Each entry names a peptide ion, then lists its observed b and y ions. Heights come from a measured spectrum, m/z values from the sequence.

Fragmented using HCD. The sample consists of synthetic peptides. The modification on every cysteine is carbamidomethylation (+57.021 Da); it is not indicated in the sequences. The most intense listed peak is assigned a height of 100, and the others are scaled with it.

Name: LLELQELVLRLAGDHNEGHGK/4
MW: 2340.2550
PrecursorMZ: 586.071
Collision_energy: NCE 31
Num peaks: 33
147.113 8 y1
204.134 16 y2
227.175 86 b2
341.193 6 y3
356.218 34 b3
389.683 23 y7²⁺
398.215 9 y4
447.197 2 y8²⁺
468.576 2 y13³⁺
469.302 5 b4
475.707 6 y9²⁺
501.599 7 y14³⁺
511.226 5 y10²⁺
527.257 7 y5
539.294 12 y15³⁺
567.768 2 y11²⁺
582.308 13 y16³⁺
624.994 43 y17³⁺
641.300 14 y6
645.819 15 y12²⁺
662.689 65 y18³⁺
702.361 30 y13²⁺
705.703 78 y19³⁺
743.398 30 y20³⁺
751.895 48 y14²⁺
778.359 16 y7
808.437 63 y15²⁺
872.958 100 y16²⁺
936.987 59 y17²⁺
950.407 16 y9
993.529 18 y18²⁺
1021.445 7 y10
1058.051 2 y19²⁺

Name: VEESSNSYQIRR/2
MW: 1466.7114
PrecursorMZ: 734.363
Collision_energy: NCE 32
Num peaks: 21
175.119 49 y1
229.118 52 b2
331.220 4 y2
358.161 13 b3
411.733 5 y6²⁺
444.304 4 y3
445.193 5 b4
468.754 6 y7²⁺
512.270 8 y8²⁺
555.786 70 y9²⁺
572.363 3 y4
620.307 100 y10²⁺
684.829 25 y11²⁺
822.458 4 y6
896.363 1 b8
1023.533 5 y8
1024.422 1 b9
1110.565 7 y9
1137.506 1 b10
1239.608 5 y10
1293.607 20 b11

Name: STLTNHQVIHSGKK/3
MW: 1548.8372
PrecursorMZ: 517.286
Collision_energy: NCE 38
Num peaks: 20
147.113 69 y1
189.087 38 b2
275.208 10 y2
278.664 6 y5²⁺
332.229 8 y3
403.219 4 b4
419.261 39 y4
517.262 100 b5
556.320 36 y5
566.299 10 b10²⁺
574.320 10 y10²⁺
624.844 30 y11²⁺
638.326 5 b12²⁺
654.321 8 b6
669.404 28 y6
681.386 24 y12²⁺
768.473 22 y7
881.448 8 b8
896.531 16 y8
1033.590 5 y9

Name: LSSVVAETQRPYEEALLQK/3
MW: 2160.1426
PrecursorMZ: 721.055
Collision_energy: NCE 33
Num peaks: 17
147.113 53 y1
201.123 80 b2
275.171 50 y2
288.155 14 b3
387.224 11 b4
388.255 39 y3
501.340 13 y4
572.377 12 y5
686.372 11 b7
738.396 29 y12²⁺
802.918 22 y13²⁺
838.436 95 y14²⁺
887.970 100 y15²⁺
937.505 23 y16²⁺
981.021 45 y17²⁺
1024.537 57 y18²⁺
1090.578 14 y9

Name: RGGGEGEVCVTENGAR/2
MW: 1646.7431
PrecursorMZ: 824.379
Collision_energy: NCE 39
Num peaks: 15
175.119 100 y1
303.178 16 y3
417.220 47 y4
457.215 24 b5
643.279 47 b7
647.311 25 y6
742.348 43 b8
746.379 15 y7
902.378 18 b9
906.410 16 y8
1005.478 20 y9
1191.542 24 y11
1231.537 16 b12
1434.628 11 y14
1491.649 28 y15

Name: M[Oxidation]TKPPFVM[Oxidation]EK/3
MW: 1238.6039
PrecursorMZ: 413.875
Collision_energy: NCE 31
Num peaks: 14
147.113 37 y1
237.623 4 b4²⁺
249.090 5 b2
276.155 18 y2
377.185 5 b3
383.694 21 y6²⁺
423.191 62 y3
432.220 100 y7²⁺
474.238 18 b4
496.268 30 y8²⁺
522.259 85 y4
669.328 33 y5
766.380 55 y6
863.433 58 y7

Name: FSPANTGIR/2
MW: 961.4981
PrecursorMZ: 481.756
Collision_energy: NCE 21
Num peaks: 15
175.119 1 y1
235.108 11 b2
288.203 1 y2
332.160 1 b3
345.224 1 y3
364.706 100 y7²⁺
403.198 1 b4
408.222 5 y8²⁺
446.272 1 y4
517.241 1 b5
560.315 3 y5
618.288 1 b6
631.352 2 y6
728.405 24 y7
815.437 1 y8

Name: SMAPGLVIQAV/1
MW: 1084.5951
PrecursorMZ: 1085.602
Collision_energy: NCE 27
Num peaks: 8
430.266 8 y4
557.275 35 b6
656.344 88 b7
769.428 34 b8
796.493 100 y8
867.530 17 y9
897.486 20 b9
968.523 26 b10

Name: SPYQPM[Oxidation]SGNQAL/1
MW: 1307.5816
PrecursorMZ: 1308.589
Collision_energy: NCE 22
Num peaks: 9
720.302 8 b6
807.334 6 b7
833.382 100 y8
864.356 5 b8
961.441 15 y9
978.399 9 b9
1106.457 19 b10
1124.504 14 y10
1177.494 31 b11

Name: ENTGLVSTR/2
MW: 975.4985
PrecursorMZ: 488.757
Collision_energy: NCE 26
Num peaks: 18
175.119 6 y1
231.637 1 y4²⁺
244.093 13 b2
276.167 8 y2
288.179 1 y5²⁺
316.690 1 y6²⁺
345.140 3 b3
363.199 86 y3
367.214 4 y7²⁺
402.162 2 b4
424.235 1 y8²⁺
462.267 100 y4
515.246 2 b5
575.351 23 y5
614.314 1 b6
632.373 44 y6
733.420 31 y7
847.463 1 y8

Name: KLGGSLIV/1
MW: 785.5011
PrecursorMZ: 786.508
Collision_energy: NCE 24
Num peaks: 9
231.170 1 y2
242.186 1 b2
299.208 1 b3
356.229 3 b4
443.261 7 b5
545.329 5 y6
556.345 34 b6
658.413 10 y7
669.429 100 b7

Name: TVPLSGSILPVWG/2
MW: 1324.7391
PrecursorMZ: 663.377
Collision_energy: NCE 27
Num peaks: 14
201.123 16 b2
262.119 100 y2
298.176 9 b3
361.187 3 y3
411.260 2 b4
458.240 58 y4
555.314 17 b6
571.324 14 y5
642.346 2 b7
755.430 13 b8
868.514 19 b9
965.567 3 b10
1064.635 18 b11
1125.630 7 y11